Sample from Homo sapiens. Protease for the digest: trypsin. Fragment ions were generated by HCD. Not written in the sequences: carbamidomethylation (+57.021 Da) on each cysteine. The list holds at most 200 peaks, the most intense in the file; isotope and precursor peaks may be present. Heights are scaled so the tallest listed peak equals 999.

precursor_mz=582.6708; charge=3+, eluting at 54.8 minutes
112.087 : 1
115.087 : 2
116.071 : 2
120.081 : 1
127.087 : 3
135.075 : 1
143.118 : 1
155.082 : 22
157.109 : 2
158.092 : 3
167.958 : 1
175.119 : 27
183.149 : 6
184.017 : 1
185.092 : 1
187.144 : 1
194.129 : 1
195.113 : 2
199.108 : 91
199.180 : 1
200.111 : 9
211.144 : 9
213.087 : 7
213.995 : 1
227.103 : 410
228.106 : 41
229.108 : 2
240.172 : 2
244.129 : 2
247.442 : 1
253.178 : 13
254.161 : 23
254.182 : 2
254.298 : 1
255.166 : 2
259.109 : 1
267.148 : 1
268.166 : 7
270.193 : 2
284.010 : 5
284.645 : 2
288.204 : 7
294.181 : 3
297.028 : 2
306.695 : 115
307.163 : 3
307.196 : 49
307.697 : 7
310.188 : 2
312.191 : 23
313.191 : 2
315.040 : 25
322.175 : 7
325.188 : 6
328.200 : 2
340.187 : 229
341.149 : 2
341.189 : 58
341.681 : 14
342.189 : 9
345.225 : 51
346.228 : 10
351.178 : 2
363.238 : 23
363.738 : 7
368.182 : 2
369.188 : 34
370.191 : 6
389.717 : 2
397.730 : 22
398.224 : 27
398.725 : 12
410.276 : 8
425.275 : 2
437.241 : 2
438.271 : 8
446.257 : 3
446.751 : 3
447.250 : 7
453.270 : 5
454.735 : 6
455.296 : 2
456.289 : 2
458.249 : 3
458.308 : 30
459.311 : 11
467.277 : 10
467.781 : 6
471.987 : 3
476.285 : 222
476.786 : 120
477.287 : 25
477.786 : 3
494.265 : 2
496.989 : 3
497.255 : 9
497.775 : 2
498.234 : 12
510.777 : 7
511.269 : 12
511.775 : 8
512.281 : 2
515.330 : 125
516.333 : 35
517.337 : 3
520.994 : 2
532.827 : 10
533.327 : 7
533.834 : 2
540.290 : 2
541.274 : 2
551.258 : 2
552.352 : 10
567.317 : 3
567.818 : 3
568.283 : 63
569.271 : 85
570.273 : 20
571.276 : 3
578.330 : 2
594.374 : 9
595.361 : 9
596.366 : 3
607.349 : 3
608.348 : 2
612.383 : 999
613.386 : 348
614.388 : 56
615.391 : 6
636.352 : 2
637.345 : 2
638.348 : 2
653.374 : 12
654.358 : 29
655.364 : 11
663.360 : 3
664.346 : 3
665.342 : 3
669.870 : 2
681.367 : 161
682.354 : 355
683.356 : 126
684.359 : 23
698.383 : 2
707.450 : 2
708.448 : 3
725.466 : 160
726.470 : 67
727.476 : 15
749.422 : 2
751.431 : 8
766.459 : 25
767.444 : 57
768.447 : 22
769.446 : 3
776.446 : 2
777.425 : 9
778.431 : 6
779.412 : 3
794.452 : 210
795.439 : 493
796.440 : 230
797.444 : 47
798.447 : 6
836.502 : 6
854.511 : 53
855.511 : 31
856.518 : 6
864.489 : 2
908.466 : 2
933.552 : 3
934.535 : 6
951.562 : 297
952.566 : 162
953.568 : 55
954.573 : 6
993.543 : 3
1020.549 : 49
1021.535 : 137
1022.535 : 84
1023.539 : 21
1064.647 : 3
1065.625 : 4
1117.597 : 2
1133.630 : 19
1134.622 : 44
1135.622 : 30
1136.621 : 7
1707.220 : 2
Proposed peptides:
- RPDQ(deam)ALLPELPGLGLR (99%)
Chemical formula: C78H132N22O23
Calculated monoisotopic mass: 1744.9836 Da
Explained intensity: 88%
Bonds covered: 14 of 15
Protein match: Agouti-related protein (AGRP, O00253)
Protein's organism: Homo sapiens
Order not shown by the fragments: R1-P2
Fragment annotation:
| m/z | ion |
|---|---|
| 112.087 | Imm-R-NH3 |
| 127.087 | PG-CO internal |
| 155.082 | PG internal |
| 157.109 | y(1)-H2O |
| 158.092 | y(1)-NH3 |
| 175.119 | y(1) |
| 183.149 | LP-CO internal |
| 185.092 | PD-CO internal |
| 199.108 | PE-CO internal |
| 200.111 | PE-CO internal isotope |
| 211.144 | LP internal |
| 213.087 | PD internal |
| 227.103 | PE internal |
| 228.106 | PE internal isotope |
| 229.108 | PE internal 2nd isotope |
| 254.161 | b(2) |
| 255.166 | b(2) isotope |
| 268.166 | LPG internal |
| 270.193 | y(2)-H2O |
| 288.204 | y(2) |
| 306.695 | y(6)++ |
| 307.196 | y(6)++ isotope |
| 307.697 | y(6)++ 2nd isotope |
| 322.175 | LPE-H2O internal |
| 325.188 | PGLG internal |
| 328.200 | y(3)-NH3 |
| 340.187 | LPE internal |
| 341.189 | LPE internal isotope |
| 341.681 | b(6)++ |
| 342.189 | LPE internal 2nd isotope |
| 345.225 | y(3) |
| 346.228 | y(3) isotope |
| 351.178 | b(3)-H2O |
| 363.238 | y(7)++ |
| 363.738 | y(7)++ isotope |
| 369.188 | b(3) |
| 370.191 | b(3) isotope |
| 398.224 | b(7)++ |
| 398.725 | b(7)++ isotope |
| 437.241 | PELP internal |
| 438.271 | PGLGL internal |
| 446.751 | b(8)++ |
| 453.270 | LLPE internal |
| 458.308 | y(4) |
| 459.311 | y(4) isotope |
| 467.277 | y(9)-H2O++ |
| 467.781 | y(9)-H2O++ isotope |
| 476.285 | y(9)++ |
| 476.786 | y(9)++ isotope |
| 477.287 | y(9)++ 2nd isotope |
| 477.786 | y(9)++ 3rd isotope |
| 494.265 | PELPG internal |
| 498.234 | b(4) |
| 511.269 | b(9)++ |
| 511.775 | b(9)++ isotope |
| 512.281 | b(9)++ 2nd isotope |
| 515.330 | y(5) |
| 516.333 | y(5) isotope |
| 517.337 | y(5) 2nd isotope |
| 532.827 | y(10)++ |
| 533.327 | y(10)++ isotope |
| 533.834 | y(10)++ 2nd isotope |
| 541.274 | a(5) |
| 551.258 | b(5)-H2O |
| 569.271 | b(5) |
| 570.273 | b(5) isotope |
| 571.276 | b(5) 2nd isotope |
| 595.361 | y(6)-NH3 |
| 596.366 | y(6)-NH3 isotope |
| 607.349 | PELPGL internal |
| 608.348 | PELPGL internal isotope |
| 612.383 | y(6) |
| 613.386 | y(6) isotope |
| 614.388 | y(6) 2nd isotope |
| 615.391 | y(6) 3rd isotope |
| 654.358 | a(6) |
| 655.364 | a(6) isotope |
| 664.346 | b(6)-H2O |
| 682.354 | b(6) |
| 683.356 | b(6) isotope |
| 684.359 | b(6) 2nd isotope |
| 708.448 | y(7)-NH3 |
| 725.466 | y(7) |
| 726.470 | y(7) isotope |
| 727.476 | y(7) 2nd isotope |
| 767.444 | a(7) |
| 768.447 | a(7) isotope |
| 769.446 | a(7) 2nd isotope |
| 777.425 | b(7)-H2O |
| 778.431 | b(7)-H2O isotope |
| 795.439 | b(7) |
| 796.440 | b(7) isotope |
| 797.444 | b(7) 2nd isotope |
| 798.447 | b(7) 3rd isotope |
| 836.502 | y(8)-H2O |
| 854.511 | y(8) |
| 855.511 | y(8) isotope |
| 856.518 | y(8) 2nd isotope |
| 933.552 | y(9)-H2O |
| 934.535 | y(9)-NH3 |
| 951.562 | y(9) |
| 952.566 | y(9) isotope |
| 953.568 | y(9) 2nd isotope |
| 954.573 | y(9) 3rd isotope |
| 993.543 | a(9) |
| 1021.535 | b(9) |
| 1022.535 | b(9) isotope |
| 1023.539 | b(9) 2nd isotope |
| 1064.647 | y(10) |
| 1117.597 | b(10)-NH3 |
| 1134.622 | b(10) |
| 1135.622 | b(10) isotope |
| 1136.621 | b(10) 2nd isotope |